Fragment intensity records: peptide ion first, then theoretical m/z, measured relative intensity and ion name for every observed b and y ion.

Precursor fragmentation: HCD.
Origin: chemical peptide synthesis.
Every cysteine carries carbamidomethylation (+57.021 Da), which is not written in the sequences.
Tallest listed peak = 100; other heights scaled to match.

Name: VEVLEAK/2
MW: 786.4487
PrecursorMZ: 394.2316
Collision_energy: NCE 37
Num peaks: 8
147.113 42 y1
218.150 100 y2
229.118 84 b2
328.187 3 b3
347.193 32 y3
460.277 32 y4
559.345 19 y5
688.388 8 y6

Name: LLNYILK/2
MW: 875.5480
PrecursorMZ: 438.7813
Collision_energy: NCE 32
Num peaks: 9
147.113 18 y1
227.175 28 b2
260.197 40 y2
341.218 9 b3
373.281 25 y3
504.282 17 b4
536.344 20 y4
650.387 100 y5
763.471 57 y6

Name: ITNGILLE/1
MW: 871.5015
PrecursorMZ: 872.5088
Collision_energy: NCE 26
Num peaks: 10
215.139 3 b2
261.145 6 y2
374.229 9 y3
386.203 79 b4
499.287 100 b5
544.334 5 y5
612.372 85 b6
658.377 7 y6
725.456 29 b7
759.425 3 y7

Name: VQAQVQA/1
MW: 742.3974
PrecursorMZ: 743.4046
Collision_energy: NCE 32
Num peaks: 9
218.114 20 y2
228.134 100 b2
299.171 71 b3
317.182 15 y3
427.230 79 b4
445.241 5 y4
516.278 5 y5
526.298 34 b5
654.357 4 b6

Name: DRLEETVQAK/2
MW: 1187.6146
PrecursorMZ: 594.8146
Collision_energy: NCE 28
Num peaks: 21
147.113 35 y1
218.150 53 y2
272.135 5 b2
346.208 18 y3
372.680 4 b6^2+
385.219 1 b3
422.214 9 b7^2+
445.277 4 y4
486.243 9 b8^2+
514.262 7 b4
521.762 6 b9^2+
537.301 100 y9^2+
546.325 8 y5
643.305 10 b5
675.367 5 y6
744.352 13 b6
804.410 2 y7
843.421 26 b7
917.494 4 y8
971.479 26 b8
1042.516 18 b9

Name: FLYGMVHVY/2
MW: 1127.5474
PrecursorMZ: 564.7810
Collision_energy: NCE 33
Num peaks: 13
182.081 14 y1
261.160 52 b2
281.150 6 y2
418.208 76 y3
424.223 2 b3
434.705 5 y7^2+
481.245 2 b4
517.277 12 y4
648.317 7 y5
705.339 47 y6
848.412 2 b7
868.402 100 y7
981.486 13 y8

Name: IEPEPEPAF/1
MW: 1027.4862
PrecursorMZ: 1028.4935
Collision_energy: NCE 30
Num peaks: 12
166.086 1 y1
237.123 6 y2
243.134 6 b2
334.176 100 y3
340.187 3 b3
463.219 3 y4
469.229 5 b4
560.271 43 y5
695.325 4 b6
786.367 26 y7
863.415 1 b8
915.409 2 y8

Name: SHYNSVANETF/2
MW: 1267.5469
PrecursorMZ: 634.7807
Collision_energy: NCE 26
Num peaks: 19
166.086 60 y1
225.098 20 b2
267.134 81 y2
344.656 3 b6^2+
380.175 6 b7^2+
388.162 8 b3
396.177 5 y3
437.196 11 b8^2+
501.717 53 b9^2+
502.204 25 b4
510.219 6 y4
552.241 30 b10^2+
581.257 7 y5
589.237 10 b5
688.305 48 b6
759.342 67 b7
873.385 43 b8
1002.428 100 b9
1103.475 28 b10

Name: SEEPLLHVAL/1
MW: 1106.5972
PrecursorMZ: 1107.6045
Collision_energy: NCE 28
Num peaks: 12
217.082 1 b2
346.124 3 b3
439.266 46 y4
443.177 4 b4
552.350 11 y5
556.261 12 b5
669.345 25 b6
762.487 26 y7
806.404 87 b7
891.530 6 y8
905.473 100 b8
976.510 41 b9

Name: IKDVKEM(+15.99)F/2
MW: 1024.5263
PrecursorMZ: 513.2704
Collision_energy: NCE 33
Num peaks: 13
166.086 13 y1
242.186 12 b2
313.122 9 y2
357.213 9 b3
430.731 8 b7^2+
442.164 7 y3
456.728 68 y7^2+
570.259 28 y4
584.377 2 b5
669.328 25 y5
713.419 2 b6
784.355 100 y6
912.450 30 y7

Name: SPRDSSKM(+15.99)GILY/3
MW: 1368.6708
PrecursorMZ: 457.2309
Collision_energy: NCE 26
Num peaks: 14
182.081 100 y1
295.165 21 y2
341.193 4 b3
453.211 3 b8^2+
456.220 4 b4
481.722 11 b9^2+
538.264 97 b10^2+
543.252 5 b5
594.806 79 b11^2+
630.284 10 b6
641.827 2 y11^2+
758.379 11 b7
905.415 2 b8
1075.520 2 b10

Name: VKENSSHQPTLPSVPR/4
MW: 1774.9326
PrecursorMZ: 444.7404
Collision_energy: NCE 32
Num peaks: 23
136.589 1 y2^2+
175.119 13 y1
186.124 1 y3^2+
228.171 8 b2
272.172 35 y2
278.166 76 y5^2+
304.151 2 b8^3+
357.213 4 b3
370.184 5 b10^3+
371.240 15 y3
391.693 3 b7^2+
455.723 30 b8^2+
458.272 75 y4
471.256 2 b4
504.249 4 b9^2+
554.773 25 b10^2+
555.325 100 y5
611.315 10 b11^2+
645.320 2 b6
653.349 5 y12^2+
703.357 2 b13^2+
782.379 9 b7
910.438 13 b8